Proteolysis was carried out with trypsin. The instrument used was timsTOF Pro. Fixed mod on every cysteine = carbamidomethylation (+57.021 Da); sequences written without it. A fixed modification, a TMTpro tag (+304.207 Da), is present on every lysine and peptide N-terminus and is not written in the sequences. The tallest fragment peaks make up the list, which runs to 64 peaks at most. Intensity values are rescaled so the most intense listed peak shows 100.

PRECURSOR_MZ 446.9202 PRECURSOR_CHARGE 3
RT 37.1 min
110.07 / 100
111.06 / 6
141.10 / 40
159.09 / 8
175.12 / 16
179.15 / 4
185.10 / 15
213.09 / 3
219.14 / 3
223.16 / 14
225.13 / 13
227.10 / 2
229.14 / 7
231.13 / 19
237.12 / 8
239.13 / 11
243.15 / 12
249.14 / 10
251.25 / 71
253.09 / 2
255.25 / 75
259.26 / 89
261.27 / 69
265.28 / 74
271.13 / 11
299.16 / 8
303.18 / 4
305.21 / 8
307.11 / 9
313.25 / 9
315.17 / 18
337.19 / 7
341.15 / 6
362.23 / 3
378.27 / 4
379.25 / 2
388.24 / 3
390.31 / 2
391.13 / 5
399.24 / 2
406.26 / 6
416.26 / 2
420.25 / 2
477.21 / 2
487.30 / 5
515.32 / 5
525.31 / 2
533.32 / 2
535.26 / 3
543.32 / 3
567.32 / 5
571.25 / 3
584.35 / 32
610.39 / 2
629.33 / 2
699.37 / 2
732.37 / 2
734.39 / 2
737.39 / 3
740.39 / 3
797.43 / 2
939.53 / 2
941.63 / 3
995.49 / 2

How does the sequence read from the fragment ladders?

Precursor m/z = 446.9202, charge = 3+, neutral mass = 1337.739 Da.

y ions: C-terminus first, starting mass water plus a proton (19.018):
y1 175.12: +156.10 = R
y2 303.18: +128.06 = Q
y3 416.26: +113.08 = L/I
y4 487.30: +71.04 = A
y5 584.35: +97.05 = P
y6 699.37: +115.02 = D
Beyond the last y ion, up to the whole peptide (MH+): 639.38 = an unassigned stretch

The b series goes from the N-terminus, and its starting value is a proton (1.007):
b1 406.26: +405.25 = T with the terminal +304.21
b2 543.32: +137.06 = H

From b 543.32, y 699.37 and the neutral mass: 97.06 = P

Match: THPDPALQR, calculated mass 1337.738 Da. These steps cannot tell L from I.

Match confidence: high
Peaks accounted for:
110.07 → immonium H
175.12 → y1
303.18 → y2
305.21 → whole tag
378.27 → a1
399.24 → y3-NH3
406.26 → b1
416.26 → y3
487.30 → y4
515.32 → a2
525.31 → b2-H2O
543.32 → b2
567.32 → y5-NH3
584.35 → y5
699.37 → y6
737.39 → b4-H2O